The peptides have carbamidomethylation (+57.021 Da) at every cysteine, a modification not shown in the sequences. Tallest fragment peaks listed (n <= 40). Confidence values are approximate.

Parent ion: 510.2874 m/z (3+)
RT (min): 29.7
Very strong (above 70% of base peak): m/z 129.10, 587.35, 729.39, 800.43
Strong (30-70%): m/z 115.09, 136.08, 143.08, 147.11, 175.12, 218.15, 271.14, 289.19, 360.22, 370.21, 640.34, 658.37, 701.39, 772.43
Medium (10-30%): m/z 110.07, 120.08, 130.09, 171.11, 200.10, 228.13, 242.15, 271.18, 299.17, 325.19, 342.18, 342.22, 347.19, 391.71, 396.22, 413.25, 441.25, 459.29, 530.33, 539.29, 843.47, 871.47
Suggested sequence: LRDATTAAAAGAVAAAK
Reliability: very strong, 99%
Also possible: nothing close
Mods: none | Molecular formula: C64H113N21O22 | Monoisotopic mass: 1527.8369 Da | Precursor error: +2.3 ppm | Share of listed intensity explained: 76% | Backbone bonds with an ion: 10 of 16 | Precursor neutral mass: 1527.840 Da | Residues the ladder does not order: L1-A7
What each peak is:
b7 729.39
y1-H2O 129.10
b8 800.43
y7 587.35
a8 772.43
b6-H2O 640.34
y4 360.22
a7 701.39
internal AA 143.08
y3 289.19
y1 147.11
y2 218.15
internal AAAG 271.14
internal AA-CO 115.09
internal AGAV 299.17
y1-NH3 130.09
b9 871.47
a9 843.47
internal AAG 200.10
internal GAV 228.13
y5 459.29
internal AVA 242.15
y4-H2O 342.22
b5-H2O 539.29
internal AV 171.11
y3-H2O 271.18
y6 530.33
b8-H2O²⁺ 391.71

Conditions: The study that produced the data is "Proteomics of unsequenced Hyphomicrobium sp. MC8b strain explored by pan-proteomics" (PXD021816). The material is from Hyphomicrobium sp. MC8b. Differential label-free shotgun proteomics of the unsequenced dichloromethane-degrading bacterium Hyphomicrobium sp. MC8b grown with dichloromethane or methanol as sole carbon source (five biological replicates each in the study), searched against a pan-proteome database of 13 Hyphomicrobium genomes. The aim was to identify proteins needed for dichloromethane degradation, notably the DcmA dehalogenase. Recorded for this sample: strain: MC8b; material: cells; medium: mineral minimal medium; time: exponential phase; genome: PRJEB40967. The peptides result from digestion with trypsin. The instrument was Q Exactive HF.